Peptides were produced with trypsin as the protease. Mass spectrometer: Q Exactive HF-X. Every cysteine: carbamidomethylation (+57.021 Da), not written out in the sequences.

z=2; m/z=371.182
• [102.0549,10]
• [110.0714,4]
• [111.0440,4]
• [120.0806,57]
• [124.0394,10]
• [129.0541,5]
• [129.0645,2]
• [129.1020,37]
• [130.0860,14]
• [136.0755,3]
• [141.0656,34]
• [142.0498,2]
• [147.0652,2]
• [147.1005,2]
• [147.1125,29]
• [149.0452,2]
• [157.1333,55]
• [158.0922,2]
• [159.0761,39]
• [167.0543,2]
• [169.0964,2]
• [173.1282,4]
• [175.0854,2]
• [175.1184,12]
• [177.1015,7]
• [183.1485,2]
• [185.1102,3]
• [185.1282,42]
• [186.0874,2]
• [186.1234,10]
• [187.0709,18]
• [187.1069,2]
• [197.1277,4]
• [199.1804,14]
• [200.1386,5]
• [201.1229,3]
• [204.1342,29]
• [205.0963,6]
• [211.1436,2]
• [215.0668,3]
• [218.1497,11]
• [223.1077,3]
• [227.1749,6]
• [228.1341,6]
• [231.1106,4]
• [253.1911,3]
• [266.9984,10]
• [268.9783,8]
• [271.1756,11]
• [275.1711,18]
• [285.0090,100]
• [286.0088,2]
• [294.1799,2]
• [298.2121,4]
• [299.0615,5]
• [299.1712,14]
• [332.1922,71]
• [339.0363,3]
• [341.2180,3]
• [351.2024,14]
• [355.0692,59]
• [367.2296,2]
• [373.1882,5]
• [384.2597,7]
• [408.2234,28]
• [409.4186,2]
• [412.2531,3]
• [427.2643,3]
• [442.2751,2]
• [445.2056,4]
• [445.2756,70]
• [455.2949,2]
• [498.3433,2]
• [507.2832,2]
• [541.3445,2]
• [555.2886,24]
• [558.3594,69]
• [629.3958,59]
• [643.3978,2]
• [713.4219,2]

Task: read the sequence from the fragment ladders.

Precursor: m/z 371.182; charge: 2+; neutral mass: 740.349 Da.

The y-ion series, read from the C-terminus, with a start of 19.018 (water plus a proton):
y1 147.1125: +128.0947 = K
y2 204.1342: +57.0217 = G
y3 351.2024: +147.0682 = F
y4 408.2234: +57.0210 = G
y5 555.2886: +147.0652 = F
What is left from the last y ion to MH+: 186.07 = a gap that may be W, or A + D, or E + G (this step gives no order)

Sequence with mass gaps: [186.07]FGFGK.

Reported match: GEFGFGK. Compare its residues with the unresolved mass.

186.07 Da is GE, whose residues add up to 186.064.
The whole peptide comes to 740.349 Da, against 740.349 measured.

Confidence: fairly high
Peak labels: 102.0549 (Imm-E), 120.0806 (Imm-F), 129.1020 (y1-H2O), 130.0860 (y1-NH3), 147.1125 (y1), 159.0761 (a2), 186.1234 (y2-H2O), 187.0709 (b2), 187.1069 (y2-NH3), 204.1342 (y2), 351.2024 (y3), 408.2234 (y4), 555.2886 (y5)